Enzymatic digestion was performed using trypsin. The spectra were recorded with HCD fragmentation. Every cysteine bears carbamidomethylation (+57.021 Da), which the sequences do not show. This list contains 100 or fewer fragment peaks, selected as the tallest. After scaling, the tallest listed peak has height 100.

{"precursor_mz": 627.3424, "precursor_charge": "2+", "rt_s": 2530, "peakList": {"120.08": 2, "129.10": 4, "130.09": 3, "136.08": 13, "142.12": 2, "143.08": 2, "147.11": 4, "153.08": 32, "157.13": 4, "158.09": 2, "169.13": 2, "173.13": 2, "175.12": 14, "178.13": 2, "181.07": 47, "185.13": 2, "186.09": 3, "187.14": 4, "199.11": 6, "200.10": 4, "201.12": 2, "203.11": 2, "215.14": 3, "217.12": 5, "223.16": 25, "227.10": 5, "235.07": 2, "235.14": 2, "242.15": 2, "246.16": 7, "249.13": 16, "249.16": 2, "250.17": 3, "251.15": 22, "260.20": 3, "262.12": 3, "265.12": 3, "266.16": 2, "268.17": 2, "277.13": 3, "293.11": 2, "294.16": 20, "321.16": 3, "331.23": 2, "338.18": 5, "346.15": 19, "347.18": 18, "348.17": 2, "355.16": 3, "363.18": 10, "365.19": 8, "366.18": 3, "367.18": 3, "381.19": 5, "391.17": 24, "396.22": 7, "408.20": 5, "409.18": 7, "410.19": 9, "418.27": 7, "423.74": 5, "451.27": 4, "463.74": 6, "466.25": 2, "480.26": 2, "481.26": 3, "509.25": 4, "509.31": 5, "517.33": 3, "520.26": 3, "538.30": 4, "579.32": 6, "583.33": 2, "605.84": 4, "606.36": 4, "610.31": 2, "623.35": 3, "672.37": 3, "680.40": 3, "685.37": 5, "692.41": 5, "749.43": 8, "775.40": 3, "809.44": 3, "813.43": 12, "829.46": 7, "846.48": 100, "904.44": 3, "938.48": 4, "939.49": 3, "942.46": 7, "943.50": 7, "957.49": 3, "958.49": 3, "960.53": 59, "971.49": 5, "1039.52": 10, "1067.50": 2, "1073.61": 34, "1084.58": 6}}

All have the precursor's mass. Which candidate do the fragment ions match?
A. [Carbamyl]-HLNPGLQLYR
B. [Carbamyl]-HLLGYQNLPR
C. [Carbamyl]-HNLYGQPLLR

Answer: A
Ion matches (b and y): 13 for A, 5 for B and 6 for C.

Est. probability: 99%
Ion assignments:
m/z 136.08: immonium Y
m/z 153.08: a1
m/z 158.09: y1-NH3
m/z 175.12: y1
m/z 181.07: b1
m/z 242.15: int LQ
m/z 266.16: a2
m/z 268.17: int PGL
m/z 294.16: b2
m/z 321.16: y2-NH3
m/z 338.18: y2
m/z 391.17: b3-NH3
m/z 396.22: int PGLQ
m/z 408.20: b3
m/z 423.74: y7++
m/z 451.27: y3
m/z 509.31: int PGLQL
m/z 579.32: y4
m/z 672.37: int PGLQLY
m/z 692.41: y5
m/z 749.43: y6
m/z 829.46: y7-NH3
m/z 846.48: y7
m/z 943.50: y8-NH3
m/z 960.53: y8
m/z 1073.61: y9